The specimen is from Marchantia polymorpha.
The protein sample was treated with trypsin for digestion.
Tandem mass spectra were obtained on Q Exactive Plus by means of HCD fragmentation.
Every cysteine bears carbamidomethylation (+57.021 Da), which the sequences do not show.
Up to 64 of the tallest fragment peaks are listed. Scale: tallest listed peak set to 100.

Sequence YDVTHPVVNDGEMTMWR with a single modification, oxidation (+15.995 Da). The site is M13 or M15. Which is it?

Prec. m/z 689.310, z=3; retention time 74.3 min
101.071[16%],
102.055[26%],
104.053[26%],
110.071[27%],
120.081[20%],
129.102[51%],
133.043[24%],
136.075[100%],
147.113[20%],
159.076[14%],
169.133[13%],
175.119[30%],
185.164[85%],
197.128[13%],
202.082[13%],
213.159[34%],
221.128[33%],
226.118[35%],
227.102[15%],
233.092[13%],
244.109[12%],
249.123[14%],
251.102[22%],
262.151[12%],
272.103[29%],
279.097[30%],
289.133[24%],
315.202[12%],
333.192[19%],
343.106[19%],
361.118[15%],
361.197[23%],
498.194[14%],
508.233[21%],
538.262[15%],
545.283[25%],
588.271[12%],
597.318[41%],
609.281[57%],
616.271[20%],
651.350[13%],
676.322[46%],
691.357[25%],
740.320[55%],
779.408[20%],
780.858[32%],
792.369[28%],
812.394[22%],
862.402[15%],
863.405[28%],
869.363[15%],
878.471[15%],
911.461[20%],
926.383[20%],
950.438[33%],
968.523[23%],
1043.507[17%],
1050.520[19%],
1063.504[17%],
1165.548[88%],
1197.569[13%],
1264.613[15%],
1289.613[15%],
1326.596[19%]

Modification at M15 explains y3 at 508.233 and y4 at 609.281; modification at M13 does not. It sits on M15: YDVTHPVVNDGEMTM[+15.9949]WR.

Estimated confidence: 0.99
Annotated peaks:
- 102.055: imm E
- 104.053: imm M
- 110.071: imm H
- 136.075: imm Y
- 175.119: y1
- 251.102: a2
- 279.097: b2
- 361.197: y2
- 508.233: y3
- 545.283: y4-CH4SO
- 609.281: y4
- 616.271: b5
- 676.322: y5-CH4SO
- 740.320: y5
- 812.394: b7
- 869.363: y6
- 911.461: b8
- 926.383: y7
- 1326.596: b12